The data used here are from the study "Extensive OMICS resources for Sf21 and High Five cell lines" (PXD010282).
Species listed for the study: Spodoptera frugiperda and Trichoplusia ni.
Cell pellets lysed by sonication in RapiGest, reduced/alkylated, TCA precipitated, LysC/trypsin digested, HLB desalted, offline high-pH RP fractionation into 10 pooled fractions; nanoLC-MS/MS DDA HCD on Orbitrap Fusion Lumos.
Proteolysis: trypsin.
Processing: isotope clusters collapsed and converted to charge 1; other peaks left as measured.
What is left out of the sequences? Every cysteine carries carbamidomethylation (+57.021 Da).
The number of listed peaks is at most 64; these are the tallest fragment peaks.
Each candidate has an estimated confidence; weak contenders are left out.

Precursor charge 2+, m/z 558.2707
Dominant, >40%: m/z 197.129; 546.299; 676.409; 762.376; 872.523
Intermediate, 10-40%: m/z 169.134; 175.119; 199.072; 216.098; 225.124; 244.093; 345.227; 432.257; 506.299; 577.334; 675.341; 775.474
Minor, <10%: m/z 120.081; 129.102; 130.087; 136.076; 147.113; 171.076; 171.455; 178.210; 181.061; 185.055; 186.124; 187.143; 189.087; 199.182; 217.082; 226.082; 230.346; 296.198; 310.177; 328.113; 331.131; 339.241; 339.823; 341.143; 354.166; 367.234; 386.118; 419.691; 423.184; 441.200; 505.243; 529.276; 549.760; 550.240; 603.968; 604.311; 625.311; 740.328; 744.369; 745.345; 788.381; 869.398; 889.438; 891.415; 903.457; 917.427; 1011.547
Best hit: [Gln->pyro-Glu]-QLESENSGLR
Confidence: almost certain
Mass error: +1.2 ppm | Intensity explained: 37% | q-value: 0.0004 | Residues whose order the peaks leave open: Q1-L2, G8-L9
Peaks accounted for: 175.119 = y1, 197.129 = a2, 225.124 = b2, 345.227 = y3, 354.166 = b3, 423.184 = b4-H2O, 432.257 = y4, 441.200 = b4, 529.276 = y5-NH3, 546.299 = y5, 549.760 = precursor-NH3(2+), 675.341 = y6, 744.369 = y7-H2O, 745.345 = y7-NH3, 762.376 = y7, 891.415 = y8